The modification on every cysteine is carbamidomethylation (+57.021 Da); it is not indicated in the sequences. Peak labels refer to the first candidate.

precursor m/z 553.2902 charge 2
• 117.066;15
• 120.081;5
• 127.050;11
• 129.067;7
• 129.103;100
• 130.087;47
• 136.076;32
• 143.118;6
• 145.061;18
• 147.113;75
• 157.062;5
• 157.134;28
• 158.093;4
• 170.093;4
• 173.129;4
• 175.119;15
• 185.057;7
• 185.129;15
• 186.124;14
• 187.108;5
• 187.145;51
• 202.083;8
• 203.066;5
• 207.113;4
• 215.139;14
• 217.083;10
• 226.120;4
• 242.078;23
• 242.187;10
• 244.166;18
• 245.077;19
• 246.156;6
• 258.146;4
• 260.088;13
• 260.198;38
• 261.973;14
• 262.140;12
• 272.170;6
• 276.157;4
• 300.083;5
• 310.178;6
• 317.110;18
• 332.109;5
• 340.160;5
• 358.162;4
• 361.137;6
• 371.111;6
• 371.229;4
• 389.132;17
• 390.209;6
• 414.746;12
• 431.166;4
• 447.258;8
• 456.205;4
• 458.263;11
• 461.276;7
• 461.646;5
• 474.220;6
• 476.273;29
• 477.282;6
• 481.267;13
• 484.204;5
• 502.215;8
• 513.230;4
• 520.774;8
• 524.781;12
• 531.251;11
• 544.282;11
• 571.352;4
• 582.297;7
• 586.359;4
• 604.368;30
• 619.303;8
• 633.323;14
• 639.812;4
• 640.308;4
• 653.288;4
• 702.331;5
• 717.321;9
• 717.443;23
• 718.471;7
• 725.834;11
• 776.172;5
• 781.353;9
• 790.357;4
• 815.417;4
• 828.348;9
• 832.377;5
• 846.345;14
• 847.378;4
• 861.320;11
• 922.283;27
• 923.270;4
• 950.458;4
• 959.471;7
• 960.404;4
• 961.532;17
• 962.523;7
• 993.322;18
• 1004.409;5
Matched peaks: 147.113 [y1 +K], 260.198 [y2 +L], 476.273 [y4 +SE], 604.368 [y5 +K], 481.267 [y8^2+ +DEL], 524.781 [y9^2+ +S], 145.061 [b2 +GS], 260.088 [b3 +D], 389.132 [b4 +E], 502.215 [b5 +L], 959.471 [b9], 129.103 [y1-H2O], 130.087 [y1-NH3], 242.187 [y2-H2O], 371.229 [y3-H2O], 458.263 [y4-H2O], 586.359 [y5-H2O], 414.746 [y7-H2O^2+], 127.050 [b2-H2O], 242.078 [b3-H2O], 484.204 [b5-H2O], 117.066 [a2], 361.137 [a4], 474.220 [a5], 544.282 [prec-H2O^2+], 332.109 [int(SDE)], 358.162 [int(DEL)]
Top candidate: GSDELKSELK (prob. 99%)
Elemental formula: C46H80N12O19
Calculated mass: 1104.5663 Da
Explained intensity: 44%
Organism: Bombyx mori
Measured neutral mass: 1104.566 Da
Stretches of unproven order: S7-E8

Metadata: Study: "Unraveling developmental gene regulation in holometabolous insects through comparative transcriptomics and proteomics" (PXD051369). Derived from Bombyx mori. Sample details: material: whole animal; time: pupa, day 3 post-pupation; stage: pupa. Protease: trypsin. Instrument: Orbitrap Exploris 480; fragmentation: HCD.